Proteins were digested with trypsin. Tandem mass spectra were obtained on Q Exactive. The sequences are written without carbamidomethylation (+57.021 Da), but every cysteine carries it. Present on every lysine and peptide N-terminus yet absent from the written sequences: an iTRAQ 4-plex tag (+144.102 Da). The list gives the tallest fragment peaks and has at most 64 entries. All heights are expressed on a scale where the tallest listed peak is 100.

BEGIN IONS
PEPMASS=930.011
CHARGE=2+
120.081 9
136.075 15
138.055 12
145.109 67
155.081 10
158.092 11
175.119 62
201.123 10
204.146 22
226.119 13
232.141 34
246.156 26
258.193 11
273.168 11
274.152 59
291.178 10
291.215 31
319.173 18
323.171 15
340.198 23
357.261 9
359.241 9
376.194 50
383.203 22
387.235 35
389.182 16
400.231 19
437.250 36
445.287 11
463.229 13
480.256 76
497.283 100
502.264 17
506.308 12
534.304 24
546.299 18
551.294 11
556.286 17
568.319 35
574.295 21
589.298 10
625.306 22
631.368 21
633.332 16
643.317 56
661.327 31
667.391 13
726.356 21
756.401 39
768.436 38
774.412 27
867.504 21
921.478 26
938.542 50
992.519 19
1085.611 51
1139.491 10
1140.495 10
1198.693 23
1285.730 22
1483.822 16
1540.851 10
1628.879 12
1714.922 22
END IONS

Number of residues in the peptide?
It contains 18 residues.

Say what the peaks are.
immonium F 120.081; tag ion 145.109; int(GP) 155.081; y1-NH3 158.092; y1 175.119; int(SL) 201.123; a1 204.146; int(PGA) 226.119; b1 232.141; y2 246.156; a2 291.178; b2 319.173; int(APPG) 323.171; b3 376.194; y4-NH3 383.203; y4 400.231; y5-NH3 480.256; y5 497.283; y11-H2O++ 534.304; a5 546.299; y6-NH3 551.294; b5-H2O 556.286; y6 568.319; b5 574.295; a6 633.332; b6-H2O 643.317; b6 661.327; y7 667.391; b7-H2O 756.401; y8 768.436; b7 774.412; y9 867.504; b8 921.478; y10 938.542; b9 992.519; y11 1085.611; y12 1198.693; y13 1285.730; y15 1483.822; y16 1540.851

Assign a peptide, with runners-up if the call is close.
SSGPTSLFAVTVAPPGAR (confidence 99%)

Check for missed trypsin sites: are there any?
No missed sites.